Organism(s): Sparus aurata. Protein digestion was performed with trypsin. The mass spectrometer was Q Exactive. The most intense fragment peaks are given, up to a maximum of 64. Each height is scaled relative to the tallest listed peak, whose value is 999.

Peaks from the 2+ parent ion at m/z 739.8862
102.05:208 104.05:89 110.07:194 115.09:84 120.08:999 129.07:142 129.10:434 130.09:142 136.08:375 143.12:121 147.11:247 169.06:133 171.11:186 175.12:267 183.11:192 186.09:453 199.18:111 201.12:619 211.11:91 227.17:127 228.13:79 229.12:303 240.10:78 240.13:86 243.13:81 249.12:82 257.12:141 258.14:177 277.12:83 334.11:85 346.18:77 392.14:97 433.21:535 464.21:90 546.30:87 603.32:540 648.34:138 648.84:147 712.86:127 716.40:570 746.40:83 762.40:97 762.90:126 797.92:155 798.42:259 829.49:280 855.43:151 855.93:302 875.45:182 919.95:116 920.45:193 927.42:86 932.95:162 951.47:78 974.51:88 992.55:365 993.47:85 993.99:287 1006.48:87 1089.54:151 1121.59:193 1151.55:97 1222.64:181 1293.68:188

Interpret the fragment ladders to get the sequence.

The precursor is at m/z 739.8862, its charge is 2+, and its neutral mass is 1477.758 Da.

y ladder (C-terminus first), start = water + proton (19.018):
y1 175.12: +156.10 = R
y3 346.18: +171.06 = possibly G + N (order not shown)
y4 433.21: +87.03 = S
y5 546.30: +113.09 = L/I
y6 603.32: +57.02 = G
y7 716.40: +113.08 = L/I
y8 829.49: +113.09 = L/I
y9 992.55: +163.06 = Y
y10 1121.59: +129.04 = E
y11 1222.64: +101.05 = T
y12 1293.68: +71.04 = A
Between the last y ion and the whole peptide (MH+): 185.09 = possibly A + N, or G + Q (order not shown)

Reading the b ions from the N-terminus, with a proton (1.007) as the start:
b2 186.09: +185.08 = possibly A + N, or G + Q (order not shown)
b3 257.12: +71.03 = A

That gives [185.08 Da]ATEYLLGLS[171.06 Da]R; these steps do not settle the rest. L = Leu or Ile.

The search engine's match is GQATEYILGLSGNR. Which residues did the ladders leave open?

185.08: GQ, 185.080 by calculation
171.06: GN, 171.064 by calculation
The whole peptide comes to 1477.753 Da, against 1477.758 measured.

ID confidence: 99%
Peak labels:
y7	716.40
y6	603.32
y4	433.21
b2	186.09
Y immonium	136.08
y9	992.55
y8	829.49
y1	175.12
E immonium	102.05
y10	1121.59
y12	1293.68
y11	1222.64
int(GLS)	258.14
b3	257.12
b2-NH3	169.06
y5	546.30
int(GLS-H2O)	240.13
b3-NH3	240.10
y3	346.18